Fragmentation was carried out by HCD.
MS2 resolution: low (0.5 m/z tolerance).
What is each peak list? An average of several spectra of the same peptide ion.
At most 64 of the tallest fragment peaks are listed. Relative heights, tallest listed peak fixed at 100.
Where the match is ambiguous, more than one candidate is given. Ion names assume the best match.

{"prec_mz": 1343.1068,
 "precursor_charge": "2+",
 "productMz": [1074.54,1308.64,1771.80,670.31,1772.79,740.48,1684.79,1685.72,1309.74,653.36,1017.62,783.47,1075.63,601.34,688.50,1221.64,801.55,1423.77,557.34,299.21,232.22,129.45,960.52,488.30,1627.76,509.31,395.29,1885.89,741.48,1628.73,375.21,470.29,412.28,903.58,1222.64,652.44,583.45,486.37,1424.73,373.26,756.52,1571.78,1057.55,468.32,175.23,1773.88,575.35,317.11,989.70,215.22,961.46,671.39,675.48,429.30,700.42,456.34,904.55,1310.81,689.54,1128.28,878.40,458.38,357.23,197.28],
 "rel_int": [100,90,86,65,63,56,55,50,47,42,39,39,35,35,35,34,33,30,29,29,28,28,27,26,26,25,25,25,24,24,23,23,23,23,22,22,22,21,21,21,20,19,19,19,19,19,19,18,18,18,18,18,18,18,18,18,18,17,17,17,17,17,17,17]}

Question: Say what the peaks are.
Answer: 175.23 [y1 +R], 232.22 [y2 +G], 395.29 [y3 +Y], 509.31 [y4 +N], 653.36 [y6 +GS], 740.48 [y7 +S], 903.58 [y8 +Y], 960.52 [y9 +G], 1017.62 [y10 +G], 1074.54 [y11 +G], 1221.64 [y12 +F], 1308.64 [y13 +S], 1423.77 [y14 +D], 1627.76 [y16 +GF], 1684.79 [y17 +G], 1771.80 [y18 +S], 215.22 [b2 +IT], 429.30 [b4 +VD], 486.37 [b5 +G], 688.50 [b7 +SD], 801.55 [b8 +L], 197.28 [b2-H2O], 412.28 [b4-NH3], 468.32 [b5-H2O], 670.31 [b7-H2O], 783.47 [b8-H2O], 458.38 [a5], 671.39 [b7-H2O M+1], 689.54 [b7 M+1], 741.48 [y7 M+1], 961.46 [y9 M+1], 1075.63 [y11 M+1], 1222.64 [y12 M+1], 1309.74 [y13 M+1], 1424.73 [y14 M+1], 1628.73 [y16 M+1], 1685.72 [y17 M+1], 1772.79 [y18 M+1]

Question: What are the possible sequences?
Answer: ITVDGSDLLSGGFDSFGGGYSGSNYGR (very high)